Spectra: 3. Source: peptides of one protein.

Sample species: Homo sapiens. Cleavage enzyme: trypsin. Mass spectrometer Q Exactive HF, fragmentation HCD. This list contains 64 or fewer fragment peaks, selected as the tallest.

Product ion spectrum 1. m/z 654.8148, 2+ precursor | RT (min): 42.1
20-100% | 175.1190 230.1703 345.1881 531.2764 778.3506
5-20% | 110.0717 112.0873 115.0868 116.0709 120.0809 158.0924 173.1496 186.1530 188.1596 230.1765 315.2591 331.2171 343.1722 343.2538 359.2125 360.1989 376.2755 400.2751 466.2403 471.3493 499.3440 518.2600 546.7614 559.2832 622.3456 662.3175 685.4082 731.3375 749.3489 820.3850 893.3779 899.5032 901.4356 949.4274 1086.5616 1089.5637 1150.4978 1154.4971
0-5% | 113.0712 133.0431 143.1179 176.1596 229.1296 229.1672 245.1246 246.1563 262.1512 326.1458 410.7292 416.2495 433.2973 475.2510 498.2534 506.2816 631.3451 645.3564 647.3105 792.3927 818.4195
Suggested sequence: (tmt)-WDMSAENAR (confident, 99%)
Explained peaks: imm. R-NH3 112.0873, y1-NH3+ 158.0924, y1+ 175.1190, y2-NH3+ 229.1296, tag ion 230.1703, y4++ 245.1246, y2+ 246.1563, y3-NH3+ 343.1722, y3+ 360.1989, b1+ 416.2495, b2+ 531.2764, y6+ 647.3105, b3+ 662.3175, b4-H2O+ 731.3375, b4+ 749.3489, y7+ 778.3506, a5+ 792.3927, b5+ 820.3850, y8+ 893.3779, b6+ 949.4274

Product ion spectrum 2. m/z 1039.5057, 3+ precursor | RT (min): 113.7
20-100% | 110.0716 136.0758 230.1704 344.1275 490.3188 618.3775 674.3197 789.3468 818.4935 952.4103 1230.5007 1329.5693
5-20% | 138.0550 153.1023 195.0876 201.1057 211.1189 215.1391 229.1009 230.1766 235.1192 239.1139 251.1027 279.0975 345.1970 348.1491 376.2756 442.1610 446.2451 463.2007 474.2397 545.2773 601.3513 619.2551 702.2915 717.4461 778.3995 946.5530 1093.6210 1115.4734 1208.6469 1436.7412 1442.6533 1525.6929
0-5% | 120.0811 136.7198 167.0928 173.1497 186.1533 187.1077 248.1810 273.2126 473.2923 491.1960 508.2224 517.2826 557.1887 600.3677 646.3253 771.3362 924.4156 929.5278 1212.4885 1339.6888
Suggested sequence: (tmt)-DEAEDYYDVITHPMDFQTVQNK(tmt) (confident, 99%)
Explained peaks: imm. H 110.0716, imm. F 120.0811, imm. Y 136.0758, int(PM-CO) 201.1057, int(TH-CO) 211.1189, int(IT) 215.1391, int(PM) 229.1009, tag ion 230.1704, int(HP) 235.1192, int(TH) 239.1139, int(DY-CO) 251.1027, int(DY) 279.0975, int(PMD) 344.1275, b1+ 345.1970, y1+ 376.2756, int(DYY) 442.1610, a2+ 446.2451, y2-NH3+ 473.2923, b2+ 474.2397, y2+ 490.3188, int(PMDF) 491.1960, a3+ 517.2826, b3+ 545.2773, int(DYYD) 557.1887, y3-H2O+ 600.3677, y3-NH3+ 601.3513, y3+ 618.3775, int(PMDFQ) 619.2551, a4+ 646.3253, b4+ 674.3197, y4+ 717.4461, b5-H2O+ 771.3362, y11-H2O++ 778.3995, b5+ 789.3468, y5+ 818.4935, a6+ 924.4156, y6-NH3+ 929.5278, y6+ 946.5530, b6+ 952.4103, y7+ 1093.6210, b7+ 1115.4734, y8+ 1208.6469, b8-H2O+ 1212.4885, b8+ 1230.5007, b9+ 1329.5693, y9+ 1339.6888, y10+ 1436.7412, b10+ 1442.6533, b11-H2O+ 1525.6929

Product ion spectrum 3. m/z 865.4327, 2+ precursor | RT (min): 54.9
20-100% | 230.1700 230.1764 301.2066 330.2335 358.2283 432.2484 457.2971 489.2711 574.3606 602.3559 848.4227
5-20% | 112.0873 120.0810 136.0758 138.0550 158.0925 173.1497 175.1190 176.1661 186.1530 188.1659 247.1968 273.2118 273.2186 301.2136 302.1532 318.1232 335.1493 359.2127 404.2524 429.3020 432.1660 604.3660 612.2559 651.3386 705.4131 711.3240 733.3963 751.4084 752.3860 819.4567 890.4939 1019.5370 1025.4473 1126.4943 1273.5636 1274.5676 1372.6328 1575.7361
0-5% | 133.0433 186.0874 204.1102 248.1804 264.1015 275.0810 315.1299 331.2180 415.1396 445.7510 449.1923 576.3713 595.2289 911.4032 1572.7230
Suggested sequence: (tmt)-QVFTNAEVYNC(cam)R (confident, 99%)
Explained peaks: imm. R-NH3 112.0873, imm. F 120.0810, imm. C(cam) 133.0433, imm. Y 136.0758, y1-NH3+ 158.0925, y1+ 175.1190, tag ion 230.1700, int(NAE) 315.1299, y2-NH3+ 318.1232, a1+ 330.2335, y2+ 335.1493, b1+ 358.2283, a2+ 429.3020, y3-NH3+ 432.1660, y3+ 449.1923, b2+ 457.2971, a3+ 576.3713, y4-NH3+ 595.2289, b3+ 604.3660, y4+ 612.2559, b4+ 705.4131, y5+ 711.3240, b5+ 819.4567, b6+ 890.4939, y7+ 911.4032, b7+ 1019.5370, y8+ 1025.4473, y9+ 1126.4943, y10+ 1273.5636, y10+ iso1 1274.5676, y11+ 1372.6328

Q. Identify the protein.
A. Tyrosine-protein kinase BAZ1B (BAZ1B, Q9UIG0).

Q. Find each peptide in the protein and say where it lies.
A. WDMSAENAR (1178-1186), DEAEDYYDVITHPMDFQTVQNK (1371-1392), QVFTNAEVYNCR (1410-1421).

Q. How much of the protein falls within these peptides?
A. They cover 43 of 1483 residues (3%).